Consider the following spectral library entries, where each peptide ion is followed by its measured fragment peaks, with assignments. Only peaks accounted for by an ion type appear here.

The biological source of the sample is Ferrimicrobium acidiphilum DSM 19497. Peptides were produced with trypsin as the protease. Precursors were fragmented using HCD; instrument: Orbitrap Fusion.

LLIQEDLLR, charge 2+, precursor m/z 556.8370
175.12=4% (y1), 199.18=49% (a2), 227.18=45% (b2), 242.15=9% (int(IQ)), 288.20=3% (y2), 340.26=4% (b3),
355.23=2% (int(LIQ)), 378.21=4% (y6-H2O²⁺), 387.21=5% (y6²⁺), 401.29=6% (y3), 435.24=4% (y7-NH3²⁺), 443.75=25% (y7²⁺),
491.78=2% (y8-NH3²⁺), 516.32=11% (y4), 627.34=2% (y5-H2O), 645.36=43% (y5), 712.39=1% (b6), 755.40=7% (y6-H2O),
756.39=9% (y6-NH3), 773.42=88% (y6), 869.47=2% (y7-NH3), 886.50=100% (y7), 999.58=12% (y8)
ID confidence: 0.99

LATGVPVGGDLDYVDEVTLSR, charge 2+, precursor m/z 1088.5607
175.12=3% (y1), 258.14=4% (int(TGV)), 325.19=8% (b4-H2O), 329.18=8% (int(ATGV)), 343.20=7% (b4), 414.27=14% (a5),
424.26=4% (b5-H2O), 442.27=9% (b5), 476.29=5% (y4), 575.36=3% (y5), 704.39=8% (y6), 819.43=8% (y7),
867.93=55% (y16²⁺), 918.48=7% (y8), 1081.55=15% (y9), 1196.58=10% (y10), 1309.67=7% (y11), 1424.68=4% (y12),
1538.74=29% (y14), 1637.81=8% (y15), 1716.85=7% (y16-H2O), 1734.86=100% (y16)
ID confidence: 0.99

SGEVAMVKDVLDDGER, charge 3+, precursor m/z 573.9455
145.06=16% (b2), 175.12=5% (y1), 187.07=7% (int(GE)), 201.12=13% (int(EV-CO)), 203.08=6% (int(AM)), 228.17=5% (int(VK)),
229.12=9% (int(EV)), 246.11=5% (a3), 274.10=51% (b3), 296.12=4% (y5²⁺), 302.15=6% (int(VAM)), 345.18=8% (a4),
361.18=21% (y3), 373.17=11% (b4), 444.21=7% (b5), 459.22=5% (b9²⁺), 476.21=19% (y4), 523.76=20% (y9²⁺),
568.27=4% (prec-NH3³⁺), 591.24=48% (y5), 638.81=23% (y11²⁺), 674.33=100% (y12²⁺), 704.32=35% (y6), 723.87=65% (y13²⁺),
788.39=22% (y14²⁺), 803.39=11% (y7), 816.90=21% (y15²⁺), 917.43=23% (b9), 1016.50=17% (b10), 1046.51=23% (y9),
1145.59=7% (y10)
ID confidence: 0.99

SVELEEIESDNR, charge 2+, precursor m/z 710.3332
159.11=54% (a2), 175.12=5% (y1), 187.11=40% (b2), 215.14=13% (int(EL-CO)), 225.12=6% (int(EL-H2O)), 243.14=9% (int(EL)),
289.16=30% (y2), 298.14=7% (b3-H2O), 316.15=46% (b3), 429.24=11% (b4), 491.22=36% (y4), 540.27=11% (b5-H2O),
620.27=58% (y5), 687.32=7% (b6), 733.35=48% (y6), 862.39=68% (y7), 973.42=11% (y8-H2O), 991.43=100% (y8),
1104.52=54% (y9), 1215.55=10% (y10-H2O), 1233.56=52% (y10)
ID confidence: 0.99

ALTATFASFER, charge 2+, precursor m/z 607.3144
120.08=5% (imm F), 145.10=8% (int(TA-CO)), 157.13=44% (a2), 173.09=11% (int(TA)), 175.12=9% (y1), 185.13=25% (b2),
268.17=11% (b3-H2O), 274.14=5% (int(TAT)), 286.18=14% (b3), 339.20=14% (b4-H2O), 420.21=8% (y7-H2O²⁺), 440.25=6% (b5-H2O),
458.26=4% (b5), 506.25=21% (y9-H2O²⁺), 538.26=28% (y4), 598.31=11% (prec-H2O²⁺), 609.30=50% (y5), 739.34=4% (y6-NH3),
756.37=66% (y6), 857.42=99% (y7), 910.45=5% (y8-H2O), 928.45=52% (y8), 1011.48=14% (y9-H2O), 1029.50=100% (y9)
ID confidence: 0.99